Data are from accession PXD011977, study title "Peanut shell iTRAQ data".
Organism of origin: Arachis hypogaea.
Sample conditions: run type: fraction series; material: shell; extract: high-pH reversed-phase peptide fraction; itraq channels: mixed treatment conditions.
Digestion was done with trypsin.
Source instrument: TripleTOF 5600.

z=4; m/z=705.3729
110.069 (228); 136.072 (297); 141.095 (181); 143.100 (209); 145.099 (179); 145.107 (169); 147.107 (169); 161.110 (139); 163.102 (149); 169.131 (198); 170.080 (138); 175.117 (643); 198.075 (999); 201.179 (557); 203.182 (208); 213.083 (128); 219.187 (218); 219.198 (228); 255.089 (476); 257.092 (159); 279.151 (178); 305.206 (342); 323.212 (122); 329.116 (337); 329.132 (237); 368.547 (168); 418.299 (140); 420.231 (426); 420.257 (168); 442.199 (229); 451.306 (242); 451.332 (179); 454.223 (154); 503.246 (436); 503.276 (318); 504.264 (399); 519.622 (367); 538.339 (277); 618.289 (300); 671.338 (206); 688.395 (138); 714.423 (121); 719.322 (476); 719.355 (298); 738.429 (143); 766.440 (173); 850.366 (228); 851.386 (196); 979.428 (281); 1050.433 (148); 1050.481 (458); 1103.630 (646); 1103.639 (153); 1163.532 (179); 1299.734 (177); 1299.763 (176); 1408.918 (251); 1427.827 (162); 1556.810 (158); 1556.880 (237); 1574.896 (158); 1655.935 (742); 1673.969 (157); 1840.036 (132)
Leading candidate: [iTRAQ8plex]-DHNK[iTRAQ8plex]PVQEVIAEMTN[Deamidated]GGVDR
Posterior probability: 98%
Modified residues: an iTRAQ 8-plex tag on the N-terminus, an iTRAQ 8-plex tag on K4 and deamidation on N15
Formula: C105[13C]14H196N34[15N]2O40S
Theoretical neutral mass: 2817.4541 Da
Precursor error: +3.0 ppm
Cleavages seen: 13 of 19
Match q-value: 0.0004
Measured neutral mass: 2817.462 Da
Stretches of unproven order: D1-H2, P5-V6, N15-D19
Fragment assignments: imm. H 110.07, y1 175.12, b2²⁺ 279.15, b4³⁺ 368.55, b8³⁺ 519.62, y6 618.29, b3 671.34, b7²⁺ 714.42, y7 719.32, y8 850.37, y9 979.43, y10 1050.43, b4 1103.64, y11 1163.53, b6 1299.76, b7 1427.83, b8 1556.88, b9 1655.94, b11 1840.04